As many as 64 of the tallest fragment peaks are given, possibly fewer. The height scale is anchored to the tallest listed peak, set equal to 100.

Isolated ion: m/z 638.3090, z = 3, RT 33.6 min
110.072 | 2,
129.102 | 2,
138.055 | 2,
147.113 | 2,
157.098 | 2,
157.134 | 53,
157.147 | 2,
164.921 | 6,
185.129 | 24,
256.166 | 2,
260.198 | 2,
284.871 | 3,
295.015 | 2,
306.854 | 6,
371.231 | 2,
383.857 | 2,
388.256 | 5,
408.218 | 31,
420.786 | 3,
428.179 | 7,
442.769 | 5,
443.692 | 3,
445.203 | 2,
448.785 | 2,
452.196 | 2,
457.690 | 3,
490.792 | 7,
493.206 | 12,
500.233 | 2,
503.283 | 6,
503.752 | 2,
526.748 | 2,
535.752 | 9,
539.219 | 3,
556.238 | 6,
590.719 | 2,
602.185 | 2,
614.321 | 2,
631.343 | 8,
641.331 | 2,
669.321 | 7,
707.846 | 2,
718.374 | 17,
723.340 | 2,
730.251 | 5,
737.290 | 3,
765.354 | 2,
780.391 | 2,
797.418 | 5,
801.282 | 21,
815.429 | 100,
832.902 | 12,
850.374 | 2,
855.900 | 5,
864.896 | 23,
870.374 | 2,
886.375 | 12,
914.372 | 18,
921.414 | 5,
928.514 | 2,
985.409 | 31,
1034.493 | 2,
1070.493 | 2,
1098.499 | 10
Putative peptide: ALAQDHSM[+15.9949]DIPSQDQLK
Estimated confidence: 99%
Runners-up: none
Chemical formula: C79H129N23O30S
Explained intensity: 75%
Bonds covered: 14 of 16
Source protein: Protein Mdm4 (MDM4, O15151)
Protein positions: 121-137
Taxon: Homo sapiens
Precursor neutral mass: 1911.905 Da
Fragment annotation:
y1: 147.11
y2: 260.20
y3: 388.26
y4: 503.28
y5: 631.34
y6: 718.37
y7: 815.43
y7^2: 408.22
y8: 928.51
y12^2: 707.85
y13^2: 765.35
y15^2: 864.90
b2: 185.13
b3: 256.17
b7: 723.34
b8: 870.37
b9: 985.41
b9^2: 493.21
b10: 1098.50
y1-H2O: 129.10
y3-NH3: 371.23
y5-NH3: 614.32
y7-H2O: 797.42
y15-CH4SO^2: 832.90
y15-H2O^2: 855.90
b9-CH4SO: 921.41
b10-CH4SO: 1034.49
a2: 157.13
a10: 1070.49
internal-PSQD: 428.18
internal-PSQDQ: 556.24
internal-PSQDQL: 669.32
H immonium: 110.07

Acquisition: The biological material was derived from Homo sapiens. Fragmented by HCD.